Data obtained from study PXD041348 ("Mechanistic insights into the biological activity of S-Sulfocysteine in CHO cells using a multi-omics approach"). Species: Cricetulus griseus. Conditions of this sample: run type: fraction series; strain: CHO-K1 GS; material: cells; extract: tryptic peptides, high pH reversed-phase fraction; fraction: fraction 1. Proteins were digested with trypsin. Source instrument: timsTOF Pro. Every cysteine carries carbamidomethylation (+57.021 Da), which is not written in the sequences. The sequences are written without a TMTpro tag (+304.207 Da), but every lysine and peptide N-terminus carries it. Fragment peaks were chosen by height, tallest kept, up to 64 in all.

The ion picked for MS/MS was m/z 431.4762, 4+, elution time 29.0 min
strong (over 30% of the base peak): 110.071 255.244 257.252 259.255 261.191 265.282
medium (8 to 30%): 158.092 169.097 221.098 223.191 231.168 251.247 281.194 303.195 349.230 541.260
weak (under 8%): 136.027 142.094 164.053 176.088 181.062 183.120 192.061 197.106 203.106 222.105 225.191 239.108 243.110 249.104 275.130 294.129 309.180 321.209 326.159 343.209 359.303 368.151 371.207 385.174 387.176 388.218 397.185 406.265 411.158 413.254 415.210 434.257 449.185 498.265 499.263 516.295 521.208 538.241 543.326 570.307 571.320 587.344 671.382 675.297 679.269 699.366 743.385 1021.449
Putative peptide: EHQHEEIQNVR (probable, 90%)
PTMs: only the fixed ones | Elemental formula: C66[13C]7H116N22[15N]2O24 | Bond coverage: 4 of 10 | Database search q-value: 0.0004 | Precursor neutral mass: 1721.876 Da | Stretches of unproven order: H4-I7, Q8-R11
Peak identities:
| m/z | ion |
|---|---|
| 110.071 | imm. H |
| 158.092 | y1-NH3 |
| 571.320 | b2 |
| 434.257 | b1 |
| 543.326 | a2 |
| 371.207 | y3-NH3 |
| 406.265 | a1 |
| 499.263 | y4-NH3 |
| 699.366 | b3 |
| 671.382 | a3 |
| 516.295 | y4 |